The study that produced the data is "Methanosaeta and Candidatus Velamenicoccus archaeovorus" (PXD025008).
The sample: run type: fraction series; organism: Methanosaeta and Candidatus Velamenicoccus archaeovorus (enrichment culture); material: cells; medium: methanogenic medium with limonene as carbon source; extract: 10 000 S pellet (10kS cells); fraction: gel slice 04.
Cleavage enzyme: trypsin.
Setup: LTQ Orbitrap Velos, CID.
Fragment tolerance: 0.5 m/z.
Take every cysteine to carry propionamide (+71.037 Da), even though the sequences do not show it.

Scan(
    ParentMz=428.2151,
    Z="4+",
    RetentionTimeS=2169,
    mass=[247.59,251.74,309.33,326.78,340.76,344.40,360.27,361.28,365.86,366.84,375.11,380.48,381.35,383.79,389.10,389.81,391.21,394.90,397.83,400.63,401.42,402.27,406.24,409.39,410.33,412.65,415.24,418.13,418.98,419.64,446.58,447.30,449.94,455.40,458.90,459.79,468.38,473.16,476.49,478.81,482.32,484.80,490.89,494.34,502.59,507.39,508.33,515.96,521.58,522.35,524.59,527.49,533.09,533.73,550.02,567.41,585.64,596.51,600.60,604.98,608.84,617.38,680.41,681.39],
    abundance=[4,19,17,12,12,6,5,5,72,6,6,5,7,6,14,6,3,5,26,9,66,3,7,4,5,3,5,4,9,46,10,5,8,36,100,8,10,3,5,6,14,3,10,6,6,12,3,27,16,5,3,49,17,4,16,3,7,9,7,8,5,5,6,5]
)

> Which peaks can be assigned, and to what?
y3 +GKR = 360.27, y5^2 +AA = 251.74, y6 +D = 617.38, y6^2 = 309.33, y7^2 +I = 365.86, y8^2 +A = 401.42, y9^2 +D = 458.90, y10^2 +N = 515.96, y13^3 +ADW = 468.38, y15^3 +GH = 533.09, b5 = 494.34, b6 +W = 680.41, b6^2 = 340.76, b7^2 +N = 397.83, b8^2 +D = 455.40, b9^2 +A = 490.89

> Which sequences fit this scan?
{"IGHADWNDAIDAAGKR": 0.99}